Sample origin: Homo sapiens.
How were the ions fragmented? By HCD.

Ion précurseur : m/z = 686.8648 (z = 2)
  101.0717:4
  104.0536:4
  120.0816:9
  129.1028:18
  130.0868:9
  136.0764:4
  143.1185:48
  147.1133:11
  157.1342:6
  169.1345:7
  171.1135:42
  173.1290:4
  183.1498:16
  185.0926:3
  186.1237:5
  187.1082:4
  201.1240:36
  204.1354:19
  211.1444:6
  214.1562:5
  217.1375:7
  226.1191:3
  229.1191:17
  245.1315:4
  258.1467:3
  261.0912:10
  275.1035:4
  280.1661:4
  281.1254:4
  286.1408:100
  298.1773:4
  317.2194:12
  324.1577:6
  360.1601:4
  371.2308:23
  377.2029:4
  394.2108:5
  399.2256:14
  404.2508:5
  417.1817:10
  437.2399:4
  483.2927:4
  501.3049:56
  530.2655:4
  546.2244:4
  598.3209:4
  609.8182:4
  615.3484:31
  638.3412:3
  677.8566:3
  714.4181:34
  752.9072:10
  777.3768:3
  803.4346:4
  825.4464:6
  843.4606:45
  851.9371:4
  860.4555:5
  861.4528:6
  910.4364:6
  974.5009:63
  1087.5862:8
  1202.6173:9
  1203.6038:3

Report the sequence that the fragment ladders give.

The precursor at m/z 686.8648, charge 2+, has a neutral mass of 1371.715 Da.

The y ladder begins at 19.018 (water plus a proton) and is read from the C-terminus:
y1 147.1133: +128.0955 = K
y2 204.1354: +57.0221 = G
y3 317.2194: +113.0840 = L/I
y4 404.2508: +87.0314 = S
y5 501.3049: +97.0541 = P
y6 615.3484: +114.0435 = N
y7 714.4181: +99.0697 = V
y8 843.4606: +129.0425 = E
y9 974.5009: +131.0403 = M
y10 1087.5862: +113.0853 = L/I
y11 1202.6173: +115.0311 = D
The last y ion falls 170.11 short of MH+, which corresponds to a gap that fits A + V, or G + L/I (order open)

b series (read from the N-terminus; start 1.007, a proton):
b2 171.1135: +170.1062 = a gap that fits A + V, or G + L/I (order open)
b3 286.1408: +115.0273 = D
b4 399.2256: +113.0848 = L/I
b5 530.2655: +131.0399 = M

Together the steps give <gap 170.1062>DLMEVNPSLGK, with each open stretch written as its mass. L stands for leucine or isoleucine, which have the same mass.

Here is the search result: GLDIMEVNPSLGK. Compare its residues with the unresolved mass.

170.1062 = GL (calculated 170.106)
Its calculated mass is 1371.707 Da, and the precursor gives 1371.715.

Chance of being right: 0.99
Labelled peaks: {"imm(M)": 104.0536, "y1-H2O": 129.1028, "y1-NH3": 130.0868, "a2": 143.1185, "y1": 147.1133, "b2": 171.1135, "int SL-CO": 173.1290, "int PS": 185.0926, "y2-H2O": 186.1237, "y2-NH3": 187.1082, "int SL": 201.1240, "y2": 204.1354, "int IM-CO": 217.1375, "int LD": 229.1191, "int IM": 245.1315, "a3": 258.1467, "int ME": 261.0912, "int PSL-H2O": 280.1661, "b3": 286.1408, "int PSL": 298.1773, "y3": 317.2194, "int DIM": 360.1601, "a4": 371.2308, "b4": 399.2256, "y4": 404.2508, "y5-H2O": 483.2927, "y5": 501.3049, "b5": 530.2655, "y6-NH3": 598.3209, "y6": 615.3484, "p-H2O²⁺": 677.8566, "y7": 714.4181, "y8-H2O": 825.4464, "y8": 843.4606, "y9": 974.5009, "y10": 1087.5862, "y11": 1202.6173}